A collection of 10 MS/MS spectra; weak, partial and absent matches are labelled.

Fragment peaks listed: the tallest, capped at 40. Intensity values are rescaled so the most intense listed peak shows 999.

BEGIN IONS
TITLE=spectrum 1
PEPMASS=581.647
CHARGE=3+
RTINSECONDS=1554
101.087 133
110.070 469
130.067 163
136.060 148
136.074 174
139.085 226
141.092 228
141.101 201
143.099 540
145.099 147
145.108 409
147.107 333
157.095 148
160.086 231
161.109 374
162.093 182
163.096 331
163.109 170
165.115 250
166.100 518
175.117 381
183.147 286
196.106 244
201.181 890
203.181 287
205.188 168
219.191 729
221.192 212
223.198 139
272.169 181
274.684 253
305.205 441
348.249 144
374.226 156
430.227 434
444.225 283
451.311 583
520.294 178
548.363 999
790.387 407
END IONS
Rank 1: unidentified

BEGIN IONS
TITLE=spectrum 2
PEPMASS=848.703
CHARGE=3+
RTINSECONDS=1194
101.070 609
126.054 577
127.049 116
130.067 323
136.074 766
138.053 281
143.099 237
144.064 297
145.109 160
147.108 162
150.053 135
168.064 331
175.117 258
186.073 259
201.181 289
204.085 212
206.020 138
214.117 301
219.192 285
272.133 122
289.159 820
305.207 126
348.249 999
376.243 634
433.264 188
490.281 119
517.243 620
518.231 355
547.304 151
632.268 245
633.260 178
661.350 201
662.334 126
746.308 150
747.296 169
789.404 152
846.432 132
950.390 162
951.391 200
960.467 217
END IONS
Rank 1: not identified

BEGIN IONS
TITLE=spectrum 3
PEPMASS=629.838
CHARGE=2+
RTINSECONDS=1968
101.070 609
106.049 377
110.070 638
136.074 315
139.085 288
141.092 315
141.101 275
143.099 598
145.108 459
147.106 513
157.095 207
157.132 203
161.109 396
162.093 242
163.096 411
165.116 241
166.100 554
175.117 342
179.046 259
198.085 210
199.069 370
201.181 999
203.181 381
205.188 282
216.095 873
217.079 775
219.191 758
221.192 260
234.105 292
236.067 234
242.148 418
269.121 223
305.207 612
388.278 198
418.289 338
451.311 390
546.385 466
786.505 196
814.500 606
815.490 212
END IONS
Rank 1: not identified

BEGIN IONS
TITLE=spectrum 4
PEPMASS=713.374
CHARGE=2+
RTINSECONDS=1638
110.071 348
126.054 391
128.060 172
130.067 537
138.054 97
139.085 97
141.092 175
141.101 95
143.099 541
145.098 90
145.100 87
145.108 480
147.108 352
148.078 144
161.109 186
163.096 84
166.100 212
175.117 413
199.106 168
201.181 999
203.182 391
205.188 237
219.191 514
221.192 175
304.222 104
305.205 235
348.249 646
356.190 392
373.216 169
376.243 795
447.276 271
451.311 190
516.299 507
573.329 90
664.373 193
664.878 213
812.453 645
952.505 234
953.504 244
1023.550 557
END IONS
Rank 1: [+304.2054]-AAS[+79.9663]PAASLPTR (confidence 0.85); something unlisted (confidence 0.15)
Calculated monoisotopic mass: 1424.7331 Da
From protein: Pre-mRNA-processing factor 39 (Prp39, Q7KRW8)
Peak labels: 175.117: y1, 373.216: y3, 573.329: y5, 812.453: y8, 376.243: b1, 447.276: b2, 356.190: y3-NH3, 952.505: y10-H3PO4, 516.299: b3-H3PO4, 348.249: a1, 664.373: precursor-H3PO4 2+, 664.878: precursor-H3PO4 2+ M+1, 953.504: y10-H3PO4 M+1

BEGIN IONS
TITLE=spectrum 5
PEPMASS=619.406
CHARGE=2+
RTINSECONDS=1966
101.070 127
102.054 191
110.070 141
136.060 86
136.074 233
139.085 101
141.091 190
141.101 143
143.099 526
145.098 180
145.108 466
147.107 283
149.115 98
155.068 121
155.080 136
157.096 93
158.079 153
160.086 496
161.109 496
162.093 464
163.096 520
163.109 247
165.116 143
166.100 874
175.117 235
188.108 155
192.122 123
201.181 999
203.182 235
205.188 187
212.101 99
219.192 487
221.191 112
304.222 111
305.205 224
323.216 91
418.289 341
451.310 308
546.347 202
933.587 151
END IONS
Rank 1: unknown

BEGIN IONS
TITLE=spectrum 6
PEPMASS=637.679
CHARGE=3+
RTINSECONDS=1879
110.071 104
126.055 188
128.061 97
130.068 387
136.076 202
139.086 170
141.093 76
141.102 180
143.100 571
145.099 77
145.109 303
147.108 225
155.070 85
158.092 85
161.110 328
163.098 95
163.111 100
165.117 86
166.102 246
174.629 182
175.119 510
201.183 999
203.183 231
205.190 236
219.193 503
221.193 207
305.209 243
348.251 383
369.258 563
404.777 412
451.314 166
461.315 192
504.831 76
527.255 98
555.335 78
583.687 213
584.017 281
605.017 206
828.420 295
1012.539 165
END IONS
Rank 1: [+304.2054]-K[+304.2054]AISLT[+79.9663]ASM[+15.9949]ER (confidence 0.25); [+304.2054]-K[+304.2054]AISLTAS[+79.9663]M[+15.9949]ER (confidence 0.20); something unlisted (confidence 0.55)
The fragments leave the site open.
Peak labels (first sequence): 175.119: y1, 369.258: b1 2+, 404.777: b2 2+, 461.315: b3 2+, 504.831: b4 2+, 158.092: y1-NH3, 605.017: precursor-H3PO4 3+, 305.209: cleaved tag

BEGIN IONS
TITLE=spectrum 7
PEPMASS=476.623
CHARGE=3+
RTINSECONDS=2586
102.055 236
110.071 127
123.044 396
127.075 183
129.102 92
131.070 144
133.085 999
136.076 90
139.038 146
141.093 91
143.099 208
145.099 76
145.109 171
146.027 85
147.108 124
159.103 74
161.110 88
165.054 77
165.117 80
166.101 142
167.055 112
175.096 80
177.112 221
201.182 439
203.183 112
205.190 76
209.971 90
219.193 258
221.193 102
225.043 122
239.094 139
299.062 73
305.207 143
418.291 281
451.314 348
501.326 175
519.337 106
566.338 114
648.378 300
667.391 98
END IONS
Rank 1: [+304.2054]-LTEITDK[+304.2054] (confidence 0.85); something unlisted (confidence 0.15)
Calculated monoisotopic mass: 1426.8493 Da
Peak labels: 451.314: y1, 566.338: y2, 667.391: y3, 418.291: b1, 519.337: b2, 648.378: b3, 501.326: b2-H2O, 102.055: imm(E), 305.207: cleaved tag

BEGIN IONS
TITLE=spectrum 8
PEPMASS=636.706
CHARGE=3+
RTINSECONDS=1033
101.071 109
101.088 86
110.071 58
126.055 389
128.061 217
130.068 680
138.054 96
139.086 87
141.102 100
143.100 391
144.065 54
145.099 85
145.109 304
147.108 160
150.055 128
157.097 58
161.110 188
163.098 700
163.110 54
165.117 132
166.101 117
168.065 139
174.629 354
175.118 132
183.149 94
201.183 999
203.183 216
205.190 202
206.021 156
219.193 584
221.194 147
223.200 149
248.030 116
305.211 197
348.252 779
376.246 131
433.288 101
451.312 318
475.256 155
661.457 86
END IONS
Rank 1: not identified

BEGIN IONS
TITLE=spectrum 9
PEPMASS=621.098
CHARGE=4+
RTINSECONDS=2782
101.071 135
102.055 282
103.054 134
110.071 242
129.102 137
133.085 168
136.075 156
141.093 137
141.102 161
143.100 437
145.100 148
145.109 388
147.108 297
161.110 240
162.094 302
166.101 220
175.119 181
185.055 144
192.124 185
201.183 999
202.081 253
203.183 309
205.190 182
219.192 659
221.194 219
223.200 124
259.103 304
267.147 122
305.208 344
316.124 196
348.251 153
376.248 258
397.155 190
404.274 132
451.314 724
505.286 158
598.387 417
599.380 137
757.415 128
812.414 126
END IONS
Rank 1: [+304.2054]-AEEEK[+304.2054]EQGNLFFK[+304.2054] (confidence 0.75); something unlisted (confidence 0.25)
Peak labels: 451.314: y1, 598.387: y2, 376.248: b1, 505.286: b2, 812.414: b9 2+, 348.251: a1, 101.071: imm(Q), 102.055: imm(E), 305.208: cleaved tag

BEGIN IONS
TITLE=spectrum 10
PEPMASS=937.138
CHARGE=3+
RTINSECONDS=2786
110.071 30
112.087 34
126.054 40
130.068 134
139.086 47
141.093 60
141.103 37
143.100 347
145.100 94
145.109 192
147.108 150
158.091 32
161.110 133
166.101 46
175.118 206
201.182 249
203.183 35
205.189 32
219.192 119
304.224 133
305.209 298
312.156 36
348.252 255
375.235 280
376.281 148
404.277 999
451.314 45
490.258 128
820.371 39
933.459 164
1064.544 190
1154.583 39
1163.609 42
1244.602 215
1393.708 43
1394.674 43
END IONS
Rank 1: [+304.2054]-VPSS[+79.9663]PVVSGRNTPVDISAGDDISR (confidence 0.40); [+304.2054]-VPS[+79.9663]SPVVSGRNTPVDISAGDDISR (confidence 0.20); [+304.2054]-VPSSPVVSGRNT[+79.9663]PVDISAGDDISR (confidence 0.20); [+304.2054]-VPSSPVVS[+79.9663]GRNTPVDISAGDDISR (confidence 0.05)
The fragments leave the site open.
From protein: Protein HBS1 (HBS1, Q9W074)
Peak labels (first sequence): 175.118: y1, 375.235: y3, 490.258: y4, 820.371: y8, 933.459: y9, 1244.602: y12, 404.277: b1, 158.091: y1-NH3, 1154.583: y23-H3PO4 2+, 376.281: a1, 312.156: int PVD, 112.087: imm(R-NH3), 305.209: cleaved tag

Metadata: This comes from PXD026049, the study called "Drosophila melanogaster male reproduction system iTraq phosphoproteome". Sampled organism(s): Drosophila melanogaster. Sample details: material: male reproductive system (testis, accessory gland, ejaculatory duct, ejaculatory bulb); extract: TiO2 phosphopeptide enrichment; mixed conditions: Wolbachia wMel-infected and uninfected males, 3 replicates each. Peptides were produced with trypsin as the protease. MS instrument: Q Exactive HF | fragmentation: HCD.